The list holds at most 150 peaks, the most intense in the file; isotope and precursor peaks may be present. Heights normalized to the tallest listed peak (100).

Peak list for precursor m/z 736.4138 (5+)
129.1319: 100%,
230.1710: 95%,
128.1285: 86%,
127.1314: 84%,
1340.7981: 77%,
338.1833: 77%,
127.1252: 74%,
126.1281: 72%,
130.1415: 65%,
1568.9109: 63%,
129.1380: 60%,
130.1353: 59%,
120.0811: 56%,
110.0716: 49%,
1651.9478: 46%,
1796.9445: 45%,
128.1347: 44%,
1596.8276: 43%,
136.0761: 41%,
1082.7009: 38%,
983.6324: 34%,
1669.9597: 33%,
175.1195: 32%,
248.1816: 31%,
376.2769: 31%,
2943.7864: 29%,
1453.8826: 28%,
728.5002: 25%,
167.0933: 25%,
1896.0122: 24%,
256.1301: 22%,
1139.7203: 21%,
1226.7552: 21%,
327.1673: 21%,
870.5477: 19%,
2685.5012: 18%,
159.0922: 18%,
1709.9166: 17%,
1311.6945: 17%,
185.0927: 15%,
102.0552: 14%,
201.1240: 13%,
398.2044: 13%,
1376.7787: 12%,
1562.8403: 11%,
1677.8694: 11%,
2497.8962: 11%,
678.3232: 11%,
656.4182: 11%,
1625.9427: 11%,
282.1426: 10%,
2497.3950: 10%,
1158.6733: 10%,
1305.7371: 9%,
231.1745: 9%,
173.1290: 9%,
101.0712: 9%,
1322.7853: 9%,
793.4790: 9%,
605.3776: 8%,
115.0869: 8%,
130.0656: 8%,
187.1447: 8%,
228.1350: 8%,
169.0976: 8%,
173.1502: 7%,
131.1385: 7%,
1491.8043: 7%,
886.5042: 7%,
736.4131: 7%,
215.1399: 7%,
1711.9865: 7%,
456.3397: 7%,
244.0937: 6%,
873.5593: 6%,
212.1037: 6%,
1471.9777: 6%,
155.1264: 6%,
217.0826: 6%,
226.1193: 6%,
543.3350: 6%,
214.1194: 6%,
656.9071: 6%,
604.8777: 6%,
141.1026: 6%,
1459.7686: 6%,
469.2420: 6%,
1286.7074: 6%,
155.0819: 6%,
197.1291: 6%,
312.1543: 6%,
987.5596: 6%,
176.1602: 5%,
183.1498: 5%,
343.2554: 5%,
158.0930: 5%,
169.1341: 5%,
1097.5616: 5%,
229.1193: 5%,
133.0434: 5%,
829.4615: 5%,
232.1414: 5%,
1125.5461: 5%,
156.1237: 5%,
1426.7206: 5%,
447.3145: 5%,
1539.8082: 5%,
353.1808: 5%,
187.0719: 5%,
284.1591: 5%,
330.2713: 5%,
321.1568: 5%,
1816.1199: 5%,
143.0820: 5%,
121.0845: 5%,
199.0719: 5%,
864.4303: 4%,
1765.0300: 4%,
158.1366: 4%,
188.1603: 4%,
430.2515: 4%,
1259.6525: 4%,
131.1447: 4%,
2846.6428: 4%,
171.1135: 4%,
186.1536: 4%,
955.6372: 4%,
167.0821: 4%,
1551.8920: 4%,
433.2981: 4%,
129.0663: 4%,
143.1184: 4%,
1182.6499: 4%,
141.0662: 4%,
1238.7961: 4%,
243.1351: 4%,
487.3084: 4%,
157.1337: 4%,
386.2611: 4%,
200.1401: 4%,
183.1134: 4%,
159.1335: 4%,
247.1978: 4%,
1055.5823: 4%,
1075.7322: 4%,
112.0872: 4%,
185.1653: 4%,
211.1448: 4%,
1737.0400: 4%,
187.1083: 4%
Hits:
1. [TMT6plex]-GK[TMT6plex]PEIVGSNLDTLVSIGLDEK[TMT6plex]FPQDYR, probability 0.99
Mods: a TMT 6/10/11-plex tag on the N-terminus, a TMT 6/10/11-plex tag on K2 and a TMT 6/10/11-plex tag on K21
Chemical formula: C157[13C]12H272N37[15N]3O50
Bond coverage: 20 of 26
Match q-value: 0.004
Protein match: Condensin complex subunit 1 (NCAPD2, Q15021)
Observed mass: 3677.033 Da
Marked peaks: immonium Q = 101.0712; immonium E = 102.0552; immonium R-NH3 = 112.0872; immonium F = 120.0811; immonium F iso1 = 121.0845; tag reporter = 126.1281; tag reporter = 127.1252; tag reporter = 127.1314; tag reporter = 128.1285; tag reporter = 128.1347; tag reporter = 129.1319; tag reporter = 129.1380; tag reporter = 130.1353; tag reporter = 130.1415; tag reporter = 131.1385; tag reporter = 131.1447; immonium Y = 136.0761; int. IG-CO = 143.1184; y1-NH3 = 158.0930; int. VS-H2O = 169.0976; int. IG = 171.1135; int. SI-CO = 173.1290; y1 = 175.1195; int. SI-H2O = 183.1134; int. VS = 187.1083; int. TL-CO = 187.1447; int. TL-H2O = 197.1291; int. DT-H2O = 199.0719; int. NL-CO = 200.1401; int. SI = 201.1240; int. TL = 215.1399; int. DT = 217.0826; int. PQ = 226.1193; int. NL = 228.1350; int. LD = 229.1193; tag ion = 230.1710; tag ion iso1 = 231.1745; int. EI = 243.1351; int. QD = 244.0937; y2-NH3 = 321.1568; y2 = 338.1833; int. EK[TMT6plex] = 487.3084; b8-H2O²⁺ = 604.8777; b8-H2O²⁺ iso1 = 605.3776; y5 = 678.3232; precursor⁵⁺ = 736.4131; b4 = 870.5477; a5 = 955.6372; b5 = 983.6324; y16²⁺ = 1055.5823; b6 = 1082.7009; b7 = 1139.7203; y7 = 1182.6499; b8 = 1226.7552; y8 = 1311.6945; b9-H2O = 1322.7853; b9 = 1340.7981; y9 = 1426.7206; b10 = 1453.8826; y10 = 1539.8082; b11-NH3 = 1551.8920; b11 = 1568.9109; y11 = 1596.8276; b12-H2O = 1651.9478; b12 = 1669.9597; y12 = 1709.9166; b13-H2O = 1765.0300; y13 = 1796.9445; y14 = 1896.0122

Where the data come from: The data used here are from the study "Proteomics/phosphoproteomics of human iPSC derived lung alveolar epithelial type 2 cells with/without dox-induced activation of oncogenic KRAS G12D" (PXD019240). Species sampled: Homo sapiens. Recorded for this sample: strain: iPSC line with NKX2-1 GFP and SFTPC tdTomato reporters; material: iPSC-derived alveolar epithelial type 2 cells; genotype: doxycycline-inducible KRAS G12D in AAVS1; extract: whole proteome; tmt mix: doxycycline vs vehicle. Digestion enzyme: trypsin. Spectra were acquired on Q Exactive HF-X. Where isotope peaks gave a fragment's charge, it was converted to its singly charged m/z.